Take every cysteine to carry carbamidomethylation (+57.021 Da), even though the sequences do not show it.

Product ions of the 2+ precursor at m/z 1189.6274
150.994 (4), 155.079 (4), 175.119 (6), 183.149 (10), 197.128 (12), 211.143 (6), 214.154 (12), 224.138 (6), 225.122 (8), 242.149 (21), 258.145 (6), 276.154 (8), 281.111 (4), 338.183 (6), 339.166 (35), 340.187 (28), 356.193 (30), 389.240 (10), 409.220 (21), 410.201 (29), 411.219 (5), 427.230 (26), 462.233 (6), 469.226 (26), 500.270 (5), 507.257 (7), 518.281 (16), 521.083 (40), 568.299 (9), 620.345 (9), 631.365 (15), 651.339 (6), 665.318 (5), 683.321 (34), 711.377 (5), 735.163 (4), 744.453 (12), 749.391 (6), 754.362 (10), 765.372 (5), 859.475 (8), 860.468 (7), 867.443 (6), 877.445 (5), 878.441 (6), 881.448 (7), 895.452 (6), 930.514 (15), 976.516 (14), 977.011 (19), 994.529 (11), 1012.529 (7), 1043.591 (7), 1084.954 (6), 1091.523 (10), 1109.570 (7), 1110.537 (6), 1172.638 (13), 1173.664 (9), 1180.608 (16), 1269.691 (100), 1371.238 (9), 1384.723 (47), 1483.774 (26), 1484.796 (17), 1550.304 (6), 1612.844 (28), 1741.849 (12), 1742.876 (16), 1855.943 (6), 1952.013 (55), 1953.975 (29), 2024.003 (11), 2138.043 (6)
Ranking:
1. QLNAPLEEVDPEIADIIELEK, probability 90%
PTMs: none
Monoisotopic mass: 2377.2264 Da
Mass error: +5.8 ppm
Explained intensity: 73%
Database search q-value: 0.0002
Neutral mass: 2377.240 Da
Residues whose order the peaks leave open: Q1-L2, P5-E7, E20-K21
Peak labels: 183.149: int. PL-CO | 211.143: int. PL | 214.154: a2+ | 224.138: b2-H2O+ | 225.122: b2-NH3+ | 242.149: b2+ | 258.145: y2-H2O+ | 276.154: y2+ | 338.183: b3-H2O+ | 339.166: b3-NH3+ | 340.187: int. PLE | 356.193: b3+ | 389.240: y3+ | 409.220: b4-H2O+ | 410.201: b4-NH3+ | 427.230: b4+ | 469.226: int. PLEE | 500.270: y4-H2O+ | 507.257: b5-NH3+ | 518.281: y4+ | 568.299: int. PLEEV | 620.345: b6-NH3+ | 631.365: y5+ | 683.321: int. PLEEVD | 744.453: y6+ | 749.391: b7-NH3+ | 859.475: y7+ | 877.445: b8-H2O+ | 895.452: b8+ | 930.514: y8+ | 976.516: y17++ | 977.011: y17++ 13C | 994.529: b9+ | 1043.591: y9+ | 1091.523: b10-H2O+ | 1172.638: y10+ | 1180.608: precursor-H2O++ | 1269.691: y11+ | 1384.723: y12+ | 1483.774: y13+ | 1612.844: y14+ | 1952.013: y17+

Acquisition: organism=Nicotiana benthamiana. Recorded for this sample: material: leaf. Enzyme: trypsin. The mass spectrometer used was Q Exactive, with HCD as the fragmentation method.